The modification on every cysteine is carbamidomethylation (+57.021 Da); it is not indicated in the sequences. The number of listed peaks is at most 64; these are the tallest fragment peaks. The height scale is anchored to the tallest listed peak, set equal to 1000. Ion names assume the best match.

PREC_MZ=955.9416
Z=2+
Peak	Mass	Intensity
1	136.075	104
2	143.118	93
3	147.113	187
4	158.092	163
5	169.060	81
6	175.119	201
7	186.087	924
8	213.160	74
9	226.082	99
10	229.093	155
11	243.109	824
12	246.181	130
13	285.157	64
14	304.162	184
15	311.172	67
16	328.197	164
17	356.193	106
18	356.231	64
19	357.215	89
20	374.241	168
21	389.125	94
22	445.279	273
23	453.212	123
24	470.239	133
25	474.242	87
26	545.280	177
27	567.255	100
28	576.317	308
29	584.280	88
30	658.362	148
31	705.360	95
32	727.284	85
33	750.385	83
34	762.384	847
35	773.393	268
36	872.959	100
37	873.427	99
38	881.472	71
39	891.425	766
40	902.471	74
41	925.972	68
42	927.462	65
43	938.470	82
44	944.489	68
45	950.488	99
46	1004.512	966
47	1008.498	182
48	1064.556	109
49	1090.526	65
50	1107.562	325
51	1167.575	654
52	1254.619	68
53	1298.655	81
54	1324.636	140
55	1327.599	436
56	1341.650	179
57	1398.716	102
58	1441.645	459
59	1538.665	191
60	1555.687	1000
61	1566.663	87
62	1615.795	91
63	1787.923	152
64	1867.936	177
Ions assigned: {"136.075": "Imm-Y", "147.113": "y1+", "158.092": "a2+", "169.060": "b2-NH3+", "186.087": "b2+", "226.082": "b3-NH3+", "229.093": "internal-NN", "243.109": "b3+", "246.181": "y2+", "285.157": "internal-GIN", "328.197": "a4+", "356.193": "b4+", "356.231": "y3-H2O+", "357.215": "y3-NH3+", "374.241": "y3+", "389.125": "internal-NNC", "445.279": "y4+", "453.212": "b5-NH3+", "470.239": "b5+", "567.255": "b6-NH3+", "576.317": "y5+", "584.280": "b6+", "705.360": "y6+", "727.284": "b7-NH3+", "762.384": "y7+", "891.425": "y8+", "1004.512": "y9+", "1167.575": "y10+", "1327.599": "y11+", "1441.645": "y12+", "1538.665": "y13-NH3+", "1555.687": "y13+"}
Sequences that fit:
1) NAGINNCYLEGEMAQVK - 0.99
Chemical formula: C79H127N23O28S2
Calculated monoisotopic mass: 1909.8662 Da
Precursor error: +1.3 ppm
Explained intensity: 72%
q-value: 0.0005
Organism: Enterobacter cloacae
Observed mass: 1909.869 Da
Order not shown by the fragments: N1-A2

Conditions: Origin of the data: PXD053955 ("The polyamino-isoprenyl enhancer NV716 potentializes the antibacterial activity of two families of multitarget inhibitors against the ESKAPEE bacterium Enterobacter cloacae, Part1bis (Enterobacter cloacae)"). Source organism: Enterobacter cloacae. Sample details: strain: ATCC 23355; material: cell lysate; extract: streptavidin enrichment of click-labelled proteins. Proteolytic enzyme: trypsin. The spectra were recorded on Q Exactive Plus. Processing: isotope clusters collapsed and converted to charge 1; other peaks left as measured.